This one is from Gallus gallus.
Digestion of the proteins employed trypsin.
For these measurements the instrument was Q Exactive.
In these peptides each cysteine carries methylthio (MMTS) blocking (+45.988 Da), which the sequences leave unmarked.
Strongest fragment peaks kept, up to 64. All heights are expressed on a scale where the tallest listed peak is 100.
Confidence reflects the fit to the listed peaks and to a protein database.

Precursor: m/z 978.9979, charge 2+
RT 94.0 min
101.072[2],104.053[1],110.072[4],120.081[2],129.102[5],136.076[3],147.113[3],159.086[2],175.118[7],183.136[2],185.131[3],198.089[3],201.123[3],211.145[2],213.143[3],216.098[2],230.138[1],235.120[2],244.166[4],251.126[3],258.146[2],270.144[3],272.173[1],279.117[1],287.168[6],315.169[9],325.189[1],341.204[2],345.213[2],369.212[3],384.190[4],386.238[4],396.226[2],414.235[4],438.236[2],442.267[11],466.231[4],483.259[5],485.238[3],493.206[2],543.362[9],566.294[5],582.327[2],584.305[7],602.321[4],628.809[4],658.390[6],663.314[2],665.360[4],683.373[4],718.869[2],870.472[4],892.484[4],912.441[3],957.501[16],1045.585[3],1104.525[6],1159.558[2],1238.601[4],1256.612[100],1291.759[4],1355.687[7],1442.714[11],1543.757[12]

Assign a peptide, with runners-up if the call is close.
GTGVVTSVPSDSPDDIAALR, 99%

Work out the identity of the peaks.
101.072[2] ?,104.053[1] ?,110.072[4] ?,120.081[2] ?,129.102[5] ?,136.076[3] ?,147.113[3] ?,159.086[2] ?,175.118[7] y1,183.136[2] ?,185.131[3] internal IA,198.089[3] b3-H2O,201.123[3] internal VT,211.145[2] ?,213.143[3] ?,216.098[2] b3,230.138[1] ?,235.120[2] ?,244.166[4] ?,251.126[3] ?,258.146[2] internal TGV,270.144[3] ?,272.173[1] ?,279.117[1] ?,287.168[6] ?,315.169[9] b4,325.189[1] ?,341.204[2] ?,345.213[2] ?,369.212[3] ?,384.190[4] ?,386.238[4] a5,396.226[2] b5-H2O,414.235[4] b5,438.236[2] ?,442.267[11] ?,466.231[4] ?,483.259[5] ?,485.238[3] ?,493.206[2] ?,543.362[9] y5,566.294[5] ?,582.327[2] ?,584.305[7] b7-H2O,602.321[4] b7,628.809[4] y12++,658.390[6] y6,663.314[2] ?,665.360[4] ?,683.373[4] b8-H2O,718.869[2] ?,870.472[4] y8,892.484[4] ?,912.441[3] ?,957.501[16] y9,1045.585[3] ?,1104.525[6] ?,1159.558[2] y11,1238.601[4] y12-H2O,1256.612[100] y12,1291.759[4] ?,1355.687[7] y13,1442.714[11] y14,1543.757[12] y15